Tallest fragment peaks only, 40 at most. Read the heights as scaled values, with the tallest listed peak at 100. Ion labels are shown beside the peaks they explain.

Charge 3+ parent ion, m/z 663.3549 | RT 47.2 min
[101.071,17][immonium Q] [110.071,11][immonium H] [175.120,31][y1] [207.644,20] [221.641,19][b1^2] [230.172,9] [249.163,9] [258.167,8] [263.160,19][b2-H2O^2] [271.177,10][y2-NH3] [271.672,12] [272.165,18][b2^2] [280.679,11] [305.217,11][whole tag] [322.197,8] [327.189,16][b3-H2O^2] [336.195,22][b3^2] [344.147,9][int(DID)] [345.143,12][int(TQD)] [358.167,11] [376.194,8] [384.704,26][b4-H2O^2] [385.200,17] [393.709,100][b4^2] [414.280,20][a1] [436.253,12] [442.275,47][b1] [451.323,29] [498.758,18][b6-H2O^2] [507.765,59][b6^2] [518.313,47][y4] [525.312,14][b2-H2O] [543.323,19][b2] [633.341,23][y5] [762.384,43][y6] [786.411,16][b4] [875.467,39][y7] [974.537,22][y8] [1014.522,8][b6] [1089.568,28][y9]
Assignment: [TMTpro]-HTQDIDVIEDVMLR (0.99)
Modifications: a TMTpro tag on the N-terminus
Calculated monoisotopic mass: 1987.0369 Da
Mass error: +3.0 ppm
Bond coverage: 11 of 13
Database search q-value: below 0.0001
From protein: Endonuclease domain-containing 1 protein (Endod1, Q8C522)
Position in protein: 239-252

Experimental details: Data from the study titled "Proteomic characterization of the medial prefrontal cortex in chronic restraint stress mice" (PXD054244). This one is from Mus musculus. Sample details: material: medial prefrontal cortex. Enzyme used for proteolysis: trypsin. The instrument used was Orbitrap Fusion Lumos.